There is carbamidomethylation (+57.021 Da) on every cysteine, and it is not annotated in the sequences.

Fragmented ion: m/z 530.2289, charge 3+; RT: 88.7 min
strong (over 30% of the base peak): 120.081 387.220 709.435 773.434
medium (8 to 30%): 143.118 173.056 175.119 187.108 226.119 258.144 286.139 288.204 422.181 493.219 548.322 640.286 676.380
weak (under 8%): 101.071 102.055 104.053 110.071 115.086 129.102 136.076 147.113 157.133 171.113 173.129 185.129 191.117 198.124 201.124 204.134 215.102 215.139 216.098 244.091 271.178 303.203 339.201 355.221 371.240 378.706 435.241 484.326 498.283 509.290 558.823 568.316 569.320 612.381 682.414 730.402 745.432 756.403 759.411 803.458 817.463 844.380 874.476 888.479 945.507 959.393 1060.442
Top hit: DVNEATDGFFASCR
Confidence in the match: 0.99
PTMs: only the fixed ones; Formula: C66H97N19O25S; Intensity explained: 20%; Cleavages seen: 8 of 13; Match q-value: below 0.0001; Neutral mass: 1587.665 Da
Matched peaks:
  102.055 immonium E
  120.081 immonium F
  175.119 y1+
  187.108 a2+
  215.102 b2+
  422.181 y3+
  493.219 y4+
  640.286 y5+
  844.380 y7+
  959.393 y8+
  1060.442 y9+
Probable co-eluting peptide: DGLPQIM(+15.99)IR, 2+, precursor 529.79. Ions: b2+ 173.056, b3+ 286.139, y2+ 288.204, y3+ 435.241, y4+ 548.322, y5+ 676.380, y6+ 773.434

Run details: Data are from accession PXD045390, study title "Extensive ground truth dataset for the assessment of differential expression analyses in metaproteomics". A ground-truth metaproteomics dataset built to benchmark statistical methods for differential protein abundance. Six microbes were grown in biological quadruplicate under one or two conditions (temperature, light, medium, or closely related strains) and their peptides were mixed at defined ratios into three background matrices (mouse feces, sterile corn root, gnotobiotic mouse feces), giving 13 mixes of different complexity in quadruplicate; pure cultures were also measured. Digestion of the proteins employed trypsin. Precursors were fragmented using HCD; instrument: Orbitrap Exploris 480.